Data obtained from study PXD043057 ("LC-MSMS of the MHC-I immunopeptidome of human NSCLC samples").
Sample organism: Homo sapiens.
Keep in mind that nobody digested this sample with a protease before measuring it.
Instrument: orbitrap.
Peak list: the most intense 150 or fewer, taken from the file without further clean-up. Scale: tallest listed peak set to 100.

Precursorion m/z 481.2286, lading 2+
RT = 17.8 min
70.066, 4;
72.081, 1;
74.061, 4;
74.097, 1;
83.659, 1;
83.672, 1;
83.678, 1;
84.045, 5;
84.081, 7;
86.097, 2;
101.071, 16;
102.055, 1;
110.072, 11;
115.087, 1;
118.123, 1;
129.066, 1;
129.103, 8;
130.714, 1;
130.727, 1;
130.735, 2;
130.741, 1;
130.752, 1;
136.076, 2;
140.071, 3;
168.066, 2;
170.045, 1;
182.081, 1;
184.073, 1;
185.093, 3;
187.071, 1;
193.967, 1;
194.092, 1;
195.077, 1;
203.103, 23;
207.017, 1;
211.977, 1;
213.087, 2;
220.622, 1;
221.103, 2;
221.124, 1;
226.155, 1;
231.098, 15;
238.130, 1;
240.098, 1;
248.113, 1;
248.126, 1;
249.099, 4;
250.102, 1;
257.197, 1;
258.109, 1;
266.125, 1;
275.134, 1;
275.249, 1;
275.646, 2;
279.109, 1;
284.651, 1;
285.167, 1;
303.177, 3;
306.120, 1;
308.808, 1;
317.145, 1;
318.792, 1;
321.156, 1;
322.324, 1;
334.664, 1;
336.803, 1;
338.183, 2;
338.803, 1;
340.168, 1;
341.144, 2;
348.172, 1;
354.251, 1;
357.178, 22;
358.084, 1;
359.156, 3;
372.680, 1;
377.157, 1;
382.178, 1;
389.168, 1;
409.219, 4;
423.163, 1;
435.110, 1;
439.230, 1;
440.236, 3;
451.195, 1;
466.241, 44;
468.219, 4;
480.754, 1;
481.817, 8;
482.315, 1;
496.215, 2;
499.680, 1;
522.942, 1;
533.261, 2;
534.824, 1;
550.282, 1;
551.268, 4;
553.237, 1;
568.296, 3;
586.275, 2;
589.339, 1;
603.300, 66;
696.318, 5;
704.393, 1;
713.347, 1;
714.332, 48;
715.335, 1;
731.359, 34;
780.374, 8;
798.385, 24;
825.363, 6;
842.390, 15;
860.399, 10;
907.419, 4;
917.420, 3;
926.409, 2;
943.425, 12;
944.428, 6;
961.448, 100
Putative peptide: TEQHGARY
How sure: very strong, 99%
Formula: C40H60N14O14; Calculated mass: 960.4413 Da; Explained intensity: 70%; Taxon: Homo sapiens; Residues the ladder does not order: none
Marked peaks: parent (961.45) | y5 (603.30) | y6-NH3 (714.33) | y4 (466.24) | y6 (731.36) | a2 (203.10) | imm(Q) (101.07) | b2 (231.10) | y7-H2O (842.39) | imm(H) (110.07) | y7 (860.40) | b7 (780.37) | imm(E-H2O) (84.05) | a4 (468.22) | a1 (74.06) | y3 (409.22) | b3 (359.16) | b4 (496.22) | imm(Y) (136.08) | y2 (338.18) | b2-H2O (213.09) | b3-H2O (341.14) | y5-NH3 (586.28) | b7-NH3++ (382.18) | imm(E) (102.06) | y1 (182.08) | b4-NH3++ (240.10) | internal GAR (285.17) | internal EQ (258.11) | y2-NH3 (321.16) | internal QH (266.13) | internal QH-CO (238.13) | internal GA (129.07) | b5 (553.24) | y6-NH3 isotope (715.34)